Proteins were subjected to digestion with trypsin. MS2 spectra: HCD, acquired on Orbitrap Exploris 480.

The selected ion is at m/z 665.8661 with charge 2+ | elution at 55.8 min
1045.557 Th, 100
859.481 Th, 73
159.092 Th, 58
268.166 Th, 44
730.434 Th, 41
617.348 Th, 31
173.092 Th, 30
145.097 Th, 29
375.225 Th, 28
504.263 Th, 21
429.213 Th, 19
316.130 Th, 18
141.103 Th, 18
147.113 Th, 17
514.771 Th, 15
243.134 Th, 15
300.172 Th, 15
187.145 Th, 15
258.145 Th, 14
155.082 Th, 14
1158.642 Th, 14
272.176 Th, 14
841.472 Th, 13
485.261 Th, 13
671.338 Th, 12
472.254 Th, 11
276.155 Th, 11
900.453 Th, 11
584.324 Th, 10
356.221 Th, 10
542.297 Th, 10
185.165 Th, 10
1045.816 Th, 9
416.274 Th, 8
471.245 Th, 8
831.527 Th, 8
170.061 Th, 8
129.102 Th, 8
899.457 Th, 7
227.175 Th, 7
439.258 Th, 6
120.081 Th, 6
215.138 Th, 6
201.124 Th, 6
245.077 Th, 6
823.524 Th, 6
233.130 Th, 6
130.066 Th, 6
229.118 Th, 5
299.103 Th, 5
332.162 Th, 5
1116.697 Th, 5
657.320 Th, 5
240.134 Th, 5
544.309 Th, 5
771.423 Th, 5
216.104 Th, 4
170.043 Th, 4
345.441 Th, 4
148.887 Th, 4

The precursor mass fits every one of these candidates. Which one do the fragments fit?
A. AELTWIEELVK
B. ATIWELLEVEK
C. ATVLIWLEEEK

B
Compare the matched b and y ions: 3 for A, 11 for B and 4 for C.

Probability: 0.99
Marked peaks: 129.102 (y1-18) | 145.097 (a2) | 147.113 (y1) | 155.082 (b2-18) | 159.092 (imm W) | 173.092 (b2) | 187.145 (int. TI-28) | 201.124 (int. EV-28) | 215.138 (int. TI) | 227.175 (int. LL) | 229.118 (int. EV) | 243.134 (int. EL) | 258.145 (y2-18) | 268.166 (b3-18) | 276.155 (y2) | 300.172 (y5-18^2) | 316.130 (int. WE) | 356.221 (int. ELL) | 375.225 (y3) | 429.213 (int. IWE) | 471.245 (int. LEVE) | 472.254 (b4) | 485.261 (int. ELLE) | 504.263 (y4) | 514.771 (y8-17^2) | 542.297 (int. IWEL) | 617.348 (y5) | 730.434 (y6) | 841.472 (y7-18) | 859.481 (y7) | 1045.557 (y8) | 1158.642 (y9)